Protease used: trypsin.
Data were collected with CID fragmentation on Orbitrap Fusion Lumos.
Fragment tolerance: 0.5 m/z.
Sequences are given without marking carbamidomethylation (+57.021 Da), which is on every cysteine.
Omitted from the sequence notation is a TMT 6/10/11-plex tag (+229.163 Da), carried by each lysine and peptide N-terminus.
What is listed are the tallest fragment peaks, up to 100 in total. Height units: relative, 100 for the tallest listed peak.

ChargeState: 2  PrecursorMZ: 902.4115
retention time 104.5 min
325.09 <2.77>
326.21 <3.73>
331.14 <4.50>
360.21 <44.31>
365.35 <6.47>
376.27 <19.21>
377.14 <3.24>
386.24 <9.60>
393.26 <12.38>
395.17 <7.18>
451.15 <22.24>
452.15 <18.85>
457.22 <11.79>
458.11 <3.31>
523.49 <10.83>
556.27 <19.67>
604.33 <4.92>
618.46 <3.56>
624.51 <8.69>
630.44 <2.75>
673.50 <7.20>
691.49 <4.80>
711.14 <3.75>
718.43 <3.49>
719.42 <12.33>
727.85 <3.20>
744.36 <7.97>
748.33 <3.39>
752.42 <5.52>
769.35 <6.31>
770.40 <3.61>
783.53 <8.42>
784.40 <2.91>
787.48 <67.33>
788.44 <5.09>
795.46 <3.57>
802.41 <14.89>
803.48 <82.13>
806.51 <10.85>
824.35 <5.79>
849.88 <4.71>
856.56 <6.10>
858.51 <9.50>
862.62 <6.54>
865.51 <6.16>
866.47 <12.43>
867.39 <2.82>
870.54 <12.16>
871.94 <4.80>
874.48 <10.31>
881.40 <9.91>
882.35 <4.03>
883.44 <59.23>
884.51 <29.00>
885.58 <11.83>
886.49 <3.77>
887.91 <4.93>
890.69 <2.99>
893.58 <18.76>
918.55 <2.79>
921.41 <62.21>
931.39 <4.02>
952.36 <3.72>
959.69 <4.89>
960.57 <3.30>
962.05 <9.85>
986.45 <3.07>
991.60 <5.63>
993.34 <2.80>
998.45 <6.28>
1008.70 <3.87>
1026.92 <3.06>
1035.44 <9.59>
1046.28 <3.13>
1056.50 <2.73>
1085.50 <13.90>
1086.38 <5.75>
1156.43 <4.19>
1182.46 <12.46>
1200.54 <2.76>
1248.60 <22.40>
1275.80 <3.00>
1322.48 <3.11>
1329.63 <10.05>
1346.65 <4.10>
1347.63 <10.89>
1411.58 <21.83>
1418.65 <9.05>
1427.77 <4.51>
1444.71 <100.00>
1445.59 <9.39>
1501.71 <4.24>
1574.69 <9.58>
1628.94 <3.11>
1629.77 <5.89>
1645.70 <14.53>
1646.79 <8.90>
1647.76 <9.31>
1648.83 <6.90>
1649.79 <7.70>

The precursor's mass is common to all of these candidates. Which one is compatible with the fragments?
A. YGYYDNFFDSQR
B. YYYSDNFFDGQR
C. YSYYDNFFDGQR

Answer: B

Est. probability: 99%
Annotated peaks:
360.21	y3
365.35	a1
376.27	y6-H2O^2
393.26	b1
457.22	y4-H2O
458.11	y4-H2O iso1
556.27	b2
604.33	y5-H2O
691.49	a3
719.42	b3
752.42	y6-NH3
769.35	y6
770.40	y6 iso1
806.51	b4
865.51	y7-H2O
866.47	y7-NH3
867.39	y7-NH3 iso1
883.44	y7
884.51	y7 iso1
893.58	prec-H2O^2
921.41	b5
998.45	y8
1035.44	b6
1085.50	y9
1086.38	y9 iso1
1182.46	b7
1248.60	y10
1329.63	b8
1411.58	y11
1444.71	b9
1445.59	b9 iso1
1501.71	b10
1629.77	b11